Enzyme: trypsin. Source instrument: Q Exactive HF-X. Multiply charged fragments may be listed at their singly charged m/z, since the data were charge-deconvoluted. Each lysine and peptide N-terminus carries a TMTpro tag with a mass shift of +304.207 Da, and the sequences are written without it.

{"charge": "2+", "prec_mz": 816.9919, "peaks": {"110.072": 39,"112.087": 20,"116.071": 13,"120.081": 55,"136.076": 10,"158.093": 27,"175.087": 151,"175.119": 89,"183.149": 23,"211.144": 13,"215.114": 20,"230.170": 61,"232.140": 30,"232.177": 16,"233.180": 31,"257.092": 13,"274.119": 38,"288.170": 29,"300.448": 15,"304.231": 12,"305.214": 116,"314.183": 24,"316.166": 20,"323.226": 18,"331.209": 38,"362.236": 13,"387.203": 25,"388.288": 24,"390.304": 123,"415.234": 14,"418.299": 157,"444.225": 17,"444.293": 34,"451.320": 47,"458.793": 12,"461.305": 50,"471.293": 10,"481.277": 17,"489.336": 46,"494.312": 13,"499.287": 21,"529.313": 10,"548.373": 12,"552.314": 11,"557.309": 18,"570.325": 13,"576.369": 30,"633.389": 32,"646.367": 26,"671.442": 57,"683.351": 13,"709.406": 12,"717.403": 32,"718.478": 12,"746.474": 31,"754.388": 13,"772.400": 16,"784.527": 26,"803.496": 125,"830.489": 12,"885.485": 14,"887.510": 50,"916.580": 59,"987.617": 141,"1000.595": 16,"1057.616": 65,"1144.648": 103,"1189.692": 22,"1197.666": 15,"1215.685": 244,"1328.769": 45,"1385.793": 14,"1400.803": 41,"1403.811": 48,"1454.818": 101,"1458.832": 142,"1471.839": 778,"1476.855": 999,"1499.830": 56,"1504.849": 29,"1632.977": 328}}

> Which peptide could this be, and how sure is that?
IASGLGLAW[Oxidation]IVGR
Probability correct: 90%
Other possibilities: none

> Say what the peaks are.
112.087 [R-NH3 immonium] | 158.093 [y1-NH3] | 175.119 [y1] | 215.114 [y2-NH3] | 232.140 [y2] | 305.214 [cleaved tag] | 314.183 [y3-NH3] | 331.209 [y3] | 387.203 [internal LAW[Oxidation]] | 390.304 [a1] | 415.234 [internal W[Oxidation]IV] | 418.299 [b1] | 444.225 [internal GLAW[Oxidation]] | 444.293 [y4] | 489.336 [b2] | 529.313 [y10 2+] | 548.373 [a3] | 576.369 [b3] | 633.389 [b4] | 646.367 [y5] | 717.403 [y6] | 718.478 [a5] | 746.474 [b5] | 803.496 [b6] | 830.489 [y7] | 887.510 [y8] | 916.580 [b7] | 987.617 [b8] | 1000.595 [y9] | 1057.616 [y10] | 1144.648 [y11] | 1189.692 [b9] | 1197.666 [y12-H2O] | 1215.685 [y12] | 1632.977 [prec]